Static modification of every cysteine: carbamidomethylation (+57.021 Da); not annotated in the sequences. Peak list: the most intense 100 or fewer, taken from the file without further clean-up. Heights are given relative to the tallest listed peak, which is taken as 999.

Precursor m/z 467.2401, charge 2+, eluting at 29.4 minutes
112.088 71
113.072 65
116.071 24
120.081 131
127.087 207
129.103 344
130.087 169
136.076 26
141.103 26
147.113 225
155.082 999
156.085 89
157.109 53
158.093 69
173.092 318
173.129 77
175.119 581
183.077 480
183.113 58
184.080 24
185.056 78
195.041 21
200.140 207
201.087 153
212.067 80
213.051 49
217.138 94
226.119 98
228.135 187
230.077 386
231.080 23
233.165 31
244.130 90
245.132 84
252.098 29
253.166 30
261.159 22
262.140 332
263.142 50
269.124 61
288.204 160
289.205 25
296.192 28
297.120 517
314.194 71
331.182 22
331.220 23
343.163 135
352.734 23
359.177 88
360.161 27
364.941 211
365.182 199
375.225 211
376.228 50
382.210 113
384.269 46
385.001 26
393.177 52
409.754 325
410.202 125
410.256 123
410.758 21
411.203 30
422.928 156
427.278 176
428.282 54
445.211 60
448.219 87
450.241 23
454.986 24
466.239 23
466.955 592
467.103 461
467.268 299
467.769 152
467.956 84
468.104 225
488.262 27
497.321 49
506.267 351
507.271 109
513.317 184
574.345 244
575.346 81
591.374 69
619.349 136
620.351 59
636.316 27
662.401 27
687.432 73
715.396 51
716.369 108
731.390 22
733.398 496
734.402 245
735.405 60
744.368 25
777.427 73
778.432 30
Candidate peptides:
#1 [Acetyl]-SANIMLDK 0.99
Mods: acetylation on the N-terminus | Theoretical neutral mass: 932.4637 Da | Precursor mass error: +2.1 ppm | Explained intensity: 35% | Cleavages seen: 6 of 7 | Taxon: Homo sapiens | Precursor neutral mass: 932.466 Da | Order not shown by the fragments: S1-A2
Identified fragments:
y1: 147.113
y2: 262.140
y3: 375.225
y4: 506.267
y5: 619.349
y6: 733.398
b2: 201.087
y1-H2O: 129.103
y1-NH3: 130.087
y2-H2O: 244.130
y4-H2O: 488.262
y6-NH3: 716.369
b2-H2O: 183.077
b3-H2O: 297.120
b4-H2O: 410.202
a2: 173.092
internal NIM: 359.177
internal MLD: 360.161
b2-H2O iso1: 184.080
y2 iso1: 263.142
y3 iso1: 376.228
b4-H2O iso1: 411.203
y4 iso1: 507.271
y5 iso1: 620.351
y6 iso1: 734.402
y6 iso2: 735.405

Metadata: The sample was prepared from Homo sapiens. Protease used: trypsin. Precursors were fragmented using HCD.